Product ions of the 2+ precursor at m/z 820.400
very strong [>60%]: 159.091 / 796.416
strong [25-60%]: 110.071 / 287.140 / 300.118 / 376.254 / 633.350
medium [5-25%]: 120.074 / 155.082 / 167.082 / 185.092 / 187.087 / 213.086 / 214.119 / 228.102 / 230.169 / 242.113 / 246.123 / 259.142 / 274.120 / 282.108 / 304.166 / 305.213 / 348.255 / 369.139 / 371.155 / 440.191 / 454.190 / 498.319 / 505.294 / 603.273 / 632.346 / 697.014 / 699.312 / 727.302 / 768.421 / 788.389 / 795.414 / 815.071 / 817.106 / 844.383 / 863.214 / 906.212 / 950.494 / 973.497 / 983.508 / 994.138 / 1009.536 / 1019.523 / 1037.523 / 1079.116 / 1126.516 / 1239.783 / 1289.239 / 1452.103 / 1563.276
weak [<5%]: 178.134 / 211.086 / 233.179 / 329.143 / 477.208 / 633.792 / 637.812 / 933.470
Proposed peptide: (+304.21)-AEQYPGSPDSWV
Match probability: 99%
Mods: a TMTpro tag on the N-terminus | Chemical formula: C68[13C]7H107N15[15N]2O24 | Monoisotopic mass: 1638.7850 Da | Explained intensity: 52% | Taxon: Homo sapiens | Precursor neutral mass: 1638.785 Da
What each peak is:
ion	m/z
b4	796.416
imm(W)	159.091
b3	633.350
internal SPD	300.118
b1	376.254
a4	768.421
b7	1037.523
internal SPD-H2O	282.108
y8	844.383
b2	505.294
internal PGS	242.113
b6	950.494
y2	304.166
internal PGSPD	454.190
tag ion	305.213
y5	603.273
a1	348.255
b7-H2O	1019.523
b6-NH3	933.470

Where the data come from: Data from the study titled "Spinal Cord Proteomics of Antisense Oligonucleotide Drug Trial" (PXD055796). The origin of the sample is Homo sapiens. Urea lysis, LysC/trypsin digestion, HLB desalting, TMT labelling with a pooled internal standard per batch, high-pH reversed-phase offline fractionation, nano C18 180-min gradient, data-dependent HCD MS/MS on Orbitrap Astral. Recorded for this sample: run type: fraction series; material: spinal cord tissue; extract: high-pH reversed-phase peptide fraction; fraction: 49. Digestion protease: trypsin. Acquired on Orbitrap Astral with HCD.